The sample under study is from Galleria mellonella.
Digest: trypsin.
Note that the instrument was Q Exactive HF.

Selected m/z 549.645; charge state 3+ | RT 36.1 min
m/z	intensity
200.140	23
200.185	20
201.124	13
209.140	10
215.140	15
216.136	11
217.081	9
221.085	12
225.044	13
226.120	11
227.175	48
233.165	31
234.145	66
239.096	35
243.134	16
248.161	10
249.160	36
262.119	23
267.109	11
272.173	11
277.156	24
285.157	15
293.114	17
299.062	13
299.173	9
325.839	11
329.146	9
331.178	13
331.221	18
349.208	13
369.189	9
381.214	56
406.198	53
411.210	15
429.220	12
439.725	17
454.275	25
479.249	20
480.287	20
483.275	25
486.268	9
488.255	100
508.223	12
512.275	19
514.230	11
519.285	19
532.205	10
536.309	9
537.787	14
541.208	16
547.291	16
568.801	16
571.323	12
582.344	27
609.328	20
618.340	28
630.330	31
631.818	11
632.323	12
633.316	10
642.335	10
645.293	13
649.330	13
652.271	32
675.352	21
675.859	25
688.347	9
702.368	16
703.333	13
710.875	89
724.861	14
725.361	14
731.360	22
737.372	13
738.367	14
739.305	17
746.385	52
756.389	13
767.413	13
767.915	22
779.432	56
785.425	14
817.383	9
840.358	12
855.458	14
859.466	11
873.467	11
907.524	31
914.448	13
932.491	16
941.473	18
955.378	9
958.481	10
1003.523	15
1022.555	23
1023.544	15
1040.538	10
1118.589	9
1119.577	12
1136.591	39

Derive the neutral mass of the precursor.
1645.913 Da, obtained as 3 × (m/z − 1.00728).

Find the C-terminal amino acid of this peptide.
K, that is, lysine.

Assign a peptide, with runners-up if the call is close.
1. LIANVNDKGLEVFSK (confidence 99%)

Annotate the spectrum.
ion	m/z
y13++	710.875
y2	234.145
y7	779.432
y3	381.214
b2	227.175
y10	1136.591
y8	907.524
y11++	618.340
y12++ isotope	675.859
y8++	454.275
y9	1022.555
y14++ isotope	767.915
y12++	675.352
y5	609.328
y4	480.287
y13-NH3++	702.368
y10++	568.801
int ANV	285.157
y14++	767.413
y10-NH3	1119.577
y2-H2O	216.136
int VND	329.146
y10-H2O	1118.589
int IAN	299.173
Probably co-isolated: HVVFVLDTSGSMSDR, 3+, precursor 550.61. Ions: b4 483.275, y4 508.223, b5 582.344, y6 652.271, y7 739.305, y8 840.358, y9 955.378